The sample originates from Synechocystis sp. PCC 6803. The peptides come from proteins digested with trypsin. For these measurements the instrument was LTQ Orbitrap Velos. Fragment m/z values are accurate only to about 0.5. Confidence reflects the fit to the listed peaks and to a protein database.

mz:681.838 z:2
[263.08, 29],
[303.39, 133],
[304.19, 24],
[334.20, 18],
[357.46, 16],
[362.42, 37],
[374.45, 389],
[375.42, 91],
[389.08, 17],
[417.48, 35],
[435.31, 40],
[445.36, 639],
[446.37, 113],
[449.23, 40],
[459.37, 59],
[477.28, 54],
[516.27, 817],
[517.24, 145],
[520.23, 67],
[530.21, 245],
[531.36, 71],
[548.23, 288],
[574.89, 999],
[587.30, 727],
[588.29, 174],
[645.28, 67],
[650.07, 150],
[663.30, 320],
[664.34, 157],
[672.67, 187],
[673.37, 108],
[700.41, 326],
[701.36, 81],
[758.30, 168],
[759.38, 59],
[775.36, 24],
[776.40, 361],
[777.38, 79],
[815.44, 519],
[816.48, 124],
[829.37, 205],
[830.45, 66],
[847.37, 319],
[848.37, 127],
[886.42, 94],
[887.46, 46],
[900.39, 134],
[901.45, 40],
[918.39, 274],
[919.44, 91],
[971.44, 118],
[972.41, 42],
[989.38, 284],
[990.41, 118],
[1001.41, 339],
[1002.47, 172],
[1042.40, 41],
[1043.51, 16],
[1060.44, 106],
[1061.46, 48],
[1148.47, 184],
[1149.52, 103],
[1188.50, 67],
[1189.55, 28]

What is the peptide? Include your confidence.
TLM(ox)DADLAAAAQR
Probability: 99%

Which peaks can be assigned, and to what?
{"a3": 334.20, "y4": 445.36, "y4 M+1": 446.37, "a4": 449.23, "b4": 477.28, "y5": 516.27, "y5 M+1": 517.24, "a5": 520.23, "b5-H2O": 530.21, "b5-H2O M+1": 531.36, "b5": 548.23, "y11++": 574.89, "y6": 587.30, "y6 M+1": 588.29, "b6-H2O": 645.28, "b6": 663.30, "b6 M+1": 664.34, "p-H2O++": 672.67, "y7": 700.41, "y7 M+1": 701.36, "b7-H2O": 758.30, "b7-H2O M+1": 759.38, "b7": 776.40, "b7 M+1": 777.38, "y8": 815.44, "y8 M+1": 816.48, "b8-H2O": 829.37, "b8-H2O M+1": 830.45, "b8": 847.37, "b8 M+1": 848.37, "y9": 886.42, "y9 M+1": 887.46, "b9-H2O": 900.39, "b9-H2O M+1": 901.45, "b9": 918.39, "b9 M+1": 919.44, "b10-H2O": 971.44, "b10-H2O M+1": 972.41, "b10": 989.38, "b10 M+1": 990.41, "y10": 1001.41, "y10 M+1": 1002.47, "b11-H2O": 1042.40, "b11-H2O M+1": 1043.51, "b11": 1060.44, "b11 M+1": 1061.46, "y11": 1148.47, "y11 M+1": 1149.52, "b12": 1188.50, "b12 M+1": 1189.55}